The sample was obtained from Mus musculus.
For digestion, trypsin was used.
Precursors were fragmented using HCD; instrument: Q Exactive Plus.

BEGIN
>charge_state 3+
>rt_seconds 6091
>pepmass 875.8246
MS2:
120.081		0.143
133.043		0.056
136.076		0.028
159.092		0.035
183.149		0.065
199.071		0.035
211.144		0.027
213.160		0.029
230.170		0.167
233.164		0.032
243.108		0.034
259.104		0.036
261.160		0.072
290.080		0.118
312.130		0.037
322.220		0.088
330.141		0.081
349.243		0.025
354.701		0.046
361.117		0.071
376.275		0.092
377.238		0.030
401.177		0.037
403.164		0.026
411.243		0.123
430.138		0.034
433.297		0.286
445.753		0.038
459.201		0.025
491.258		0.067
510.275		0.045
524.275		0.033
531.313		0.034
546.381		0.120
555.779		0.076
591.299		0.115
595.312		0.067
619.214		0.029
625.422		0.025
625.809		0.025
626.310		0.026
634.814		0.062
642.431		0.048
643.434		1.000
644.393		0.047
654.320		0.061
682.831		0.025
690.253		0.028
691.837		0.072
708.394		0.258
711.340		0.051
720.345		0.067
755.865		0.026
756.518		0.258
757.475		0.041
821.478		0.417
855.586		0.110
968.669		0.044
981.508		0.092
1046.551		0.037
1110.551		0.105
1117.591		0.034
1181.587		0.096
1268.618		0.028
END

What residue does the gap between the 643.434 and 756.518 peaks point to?
Taking the difference yields 113.084, in agreement with leucine or isoleucine (L/I), residue mass 113.084.

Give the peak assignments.
m/z 376.275: y1
m/z 433.297: y2
m/z 546.381: y3
m/z 643.434: y4
m/z 322.220: y4(2+)
m/z 756.518: y5
m/z 855.586: y6
m/z 968.669: y7
m/z 377.238: b1
m/z 524.275: b2
m/z 595.312: b3
m/z 708.394: b4
m/z 821.478: b5
m/z 981.508: b6
m/z 1110.551: b7
m/z 1181.587: b8
m/z 1268.618: b9
m/z 625.422: y4-H2O
m/z 531.313: b3-CH4SO
m/z 644.393: b4-CH4SO
m/z 757.475: b5-CH4SO
m/z 1046.551: b7-CH4SO
m/z 1117.591: b8-CH4SO
m/z 349.243: a1
m/z 183.149: LP-CO internal
m/z 211.144: LP internal
m/z 213.160: LV internal
m/z 233.164: FL-CO internal
m/z 243.108: GGGA internal
m/z 259.104: SGGG internal
m/z 261.160: FL internal
m/z 290.080: C[+57.0215]E internal
m/z 361.117: C[+57.0215]EA internal
m/z 403.164: IC[+57.0215]E internal
m/z 120.081: imm(F)
m/z 133.043: imm(C(cam))
m/z 230.170: whole tag

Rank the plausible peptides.
[+229.1629]-FM[+15.9949]ALIC[+57.0215]EASGGGAFLVLPLGK[+229.1629] - very high, 99%

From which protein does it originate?
Coronin-1A (Coro1a, O89053), residues 46 to 66.

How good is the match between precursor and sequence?
The mass error is +1.7 ppm, as the calculated m/z is 875.8231.